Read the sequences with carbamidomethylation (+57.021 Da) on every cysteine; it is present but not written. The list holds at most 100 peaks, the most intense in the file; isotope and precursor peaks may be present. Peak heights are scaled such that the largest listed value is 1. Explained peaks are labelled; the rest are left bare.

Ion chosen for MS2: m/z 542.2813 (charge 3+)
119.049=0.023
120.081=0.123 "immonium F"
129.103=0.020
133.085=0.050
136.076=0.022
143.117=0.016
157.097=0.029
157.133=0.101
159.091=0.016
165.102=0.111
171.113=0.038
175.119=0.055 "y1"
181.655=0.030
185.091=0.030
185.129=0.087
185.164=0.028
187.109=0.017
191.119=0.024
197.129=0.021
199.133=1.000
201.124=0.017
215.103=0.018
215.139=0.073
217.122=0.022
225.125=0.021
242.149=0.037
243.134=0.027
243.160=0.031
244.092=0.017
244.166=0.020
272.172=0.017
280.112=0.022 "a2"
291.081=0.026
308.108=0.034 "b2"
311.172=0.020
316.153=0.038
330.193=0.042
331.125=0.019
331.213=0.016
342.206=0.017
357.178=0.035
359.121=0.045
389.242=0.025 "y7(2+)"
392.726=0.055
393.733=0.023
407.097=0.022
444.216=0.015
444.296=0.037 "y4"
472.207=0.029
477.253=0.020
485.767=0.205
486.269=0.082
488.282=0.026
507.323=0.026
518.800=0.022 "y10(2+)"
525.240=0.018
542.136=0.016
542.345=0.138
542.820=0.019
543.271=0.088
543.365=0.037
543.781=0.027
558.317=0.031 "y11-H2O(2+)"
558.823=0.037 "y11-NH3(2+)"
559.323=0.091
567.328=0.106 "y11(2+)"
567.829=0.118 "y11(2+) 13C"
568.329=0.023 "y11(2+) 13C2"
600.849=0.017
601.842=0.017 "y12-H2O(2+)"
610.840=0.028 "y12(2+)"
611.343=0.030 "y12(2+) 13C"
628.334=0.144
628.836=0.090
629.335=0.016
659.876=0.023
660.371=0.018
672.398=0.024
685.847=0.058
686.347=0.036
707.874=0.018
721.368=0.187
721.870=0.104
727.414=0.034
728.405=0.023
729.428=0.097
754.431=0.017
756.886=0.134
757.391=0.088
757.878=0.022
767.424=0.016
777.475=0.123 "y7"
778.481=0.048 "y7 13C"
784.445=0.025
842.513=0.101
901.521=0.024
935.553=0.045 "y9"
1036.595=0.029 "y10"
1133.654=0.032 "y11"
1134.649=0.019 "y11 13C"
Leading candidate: FCPSPTGTPHVGLVR
Confidence in the match: 99%
Could also be: none close
Chemical formula: C72H113N21O20S
Calculated mass: 1623.8191 Da
Error: +1.8 ppm
Matched intensity: 18%
From protein: Glutamate--tRNA ligase (gltX, P9WFV9)
Taxon: Mycobacterium tuberculosis
Precursor neutral mass: 1623.822 Da
Residues the ladder does not order: F1-C2, G7-T8, P9-V11, G12-V14
Apparently also in the isolation window: EILGIAEAIR/2 at m/z 542.82, with 243.134 = b2, 488.282 = y4, 559.323 = y5, 729.428 = y7, 842.513 = y8

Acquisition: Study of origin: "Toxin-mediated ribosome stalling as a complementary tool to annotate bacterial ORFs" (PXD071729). This one is from Mycobacterium tuberculosis H37Rv. Digestion was done with trypsin. Instrument of acquisition: Orbitrap Eclipse.